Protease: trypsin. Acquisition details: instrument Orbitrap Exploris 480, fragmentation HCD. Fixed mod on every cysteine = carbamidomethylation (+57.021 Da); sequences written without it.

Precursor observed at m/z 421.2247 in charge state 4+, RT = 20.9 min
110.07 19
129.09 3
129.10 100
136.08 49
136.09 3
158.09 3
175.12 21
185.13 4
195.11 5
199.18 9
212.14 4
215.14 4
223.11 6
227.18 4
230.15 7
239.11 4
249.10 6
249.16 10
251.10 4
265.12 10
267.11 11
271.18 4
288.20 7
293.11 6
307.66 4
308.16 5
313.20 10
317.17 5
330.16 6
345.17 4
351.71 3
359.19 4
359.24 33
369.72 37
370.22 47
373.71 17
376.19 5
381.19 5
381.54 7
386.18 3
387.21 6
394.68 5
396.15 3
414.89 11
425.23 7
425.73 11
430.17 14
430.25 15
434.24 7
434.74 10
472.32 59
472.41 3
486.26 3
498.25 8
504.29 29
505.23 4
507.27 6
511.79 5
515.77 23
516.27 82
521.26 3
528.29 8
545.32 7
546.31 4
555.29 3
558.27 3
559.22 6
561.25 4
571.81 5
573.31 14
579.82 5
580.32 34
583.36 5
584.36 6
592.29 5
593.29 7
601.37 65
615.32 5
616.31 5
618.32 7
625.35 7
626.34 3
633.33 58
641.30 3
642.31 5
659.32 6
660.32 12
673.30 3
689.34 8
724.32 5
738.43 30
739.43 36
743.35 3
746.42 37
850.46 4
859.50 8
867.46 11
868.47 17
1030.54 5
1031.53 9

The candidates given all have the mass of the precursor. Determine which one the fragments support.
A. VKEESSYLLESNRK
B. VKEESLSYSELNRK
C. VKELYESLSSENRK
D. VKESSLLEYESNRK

A = VKEESSYLLESNRK. The counts of b and y ions that match are 11 for A, 5 for B, 3 for C and 3 for D.

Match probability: 0.99
Interpreted peaks:
mz,ion
129.10,y1-H2O
516.27,b9-H2O²⁺
633.33,y5
136.08,Imm-Y
746.42,y6
504.29,y4
373.71,y6²⁺
430.25,y7²⁺
660.32,b6
1031.53,b9-H2O
859.50,y7
511.79,y8²⁺
308.16,y5-H2O²⁺
615.32,y5-H2O
616.31,y5-NH3
317.17,y5²⁺
642.31,b6-H2O
555.29,y9²⁺
486.26,b4